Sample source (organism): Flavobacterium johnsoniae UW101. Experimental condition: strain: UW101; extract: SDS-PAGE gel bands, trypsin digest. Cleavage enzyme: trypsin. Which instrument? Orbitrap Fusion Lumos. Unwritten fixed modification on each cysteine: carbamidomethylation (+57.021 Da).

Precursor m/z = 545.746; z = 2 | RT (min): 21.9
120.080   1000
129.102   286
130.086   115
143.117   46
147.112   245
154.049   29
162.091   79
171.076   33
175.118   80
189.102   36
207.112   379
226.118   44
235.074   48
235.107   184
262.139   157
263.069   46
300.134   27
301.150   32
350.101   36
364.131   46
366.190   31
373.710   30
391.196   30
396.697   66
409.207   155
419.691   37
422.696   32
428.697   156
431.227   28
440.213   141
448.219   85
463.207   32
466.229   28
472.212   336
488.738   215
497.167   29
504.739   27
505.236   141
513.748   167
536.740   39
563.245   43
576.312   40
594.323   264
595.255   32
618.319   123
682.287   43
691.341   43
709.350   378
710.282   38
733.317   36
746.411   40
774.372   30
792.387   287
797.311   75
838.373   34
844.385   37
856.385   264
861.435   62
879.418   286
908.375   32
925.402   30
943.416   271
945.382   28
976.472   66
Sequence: FSM[Oxidation]DGKFDK (prob. 0.99)
Modifications: oxidation on M3
Chemical formula: C48H71N11O16S
Calculated mass: 1089.4801 Da
Explained intensity: 79%
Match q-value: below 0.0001
From protein: Translocation and assembly module TamB C-terminal domain-containing protein (Fjoh_4592, A5FB26)
Protein positions: 313-321
Measured neutral mass: 1089.477 Da
Peaks accounted for: 120.080 -> immonium F, 129.102 -> y1-H2O, 130.086 -> y1-NH3, 147.112 -> y1, 207.112 -> a2, 235.074 -> internal SM[Oxidation], 235.107 -> b2, 262.139 -> y2, 263.069 -> internal M[Oxidation]D, 301.150 -> internal DGK, 350.101 -> internal SM[Oxidation]D, 364.131 -> b3-H2O, 391.196 -> y3-H2O, 396.697 -> y7-CH4SO 2+, 409.207 -> y3, 419.691 -> y7-H2O 2+, 428.697 -> y7 2+, 440.213 -> y8-CH4SO 2+, 448.219 -> internal DGKF, 463.207 -> y8-H2O 2+, 472.212 -> y8 2+, 497.167 -> b4, 513.748 -> prec-CH4SO 2+, 536.740 -> prec-H2O 2+, 576.312 -> y5-H2O, 594.323 -> y5, 682.287 -> b6, 691.341 -> y6-H2O, 709.350 -> y6, 792.387 -> y7-CH4SO, 838.373 -> y7-H2O, 856.385 -> y7, 879.418 -> y8-CH4SO, 925.402 -> y8-H2O, 943.416 -> y8
Likely also present: INDKLSQDR, 2+, precursor 544.79. Ions: 175.118 -> y1, 505.236 -> y4, 618.319 -> y5, 746.411 -> y6, 861.435 -> y7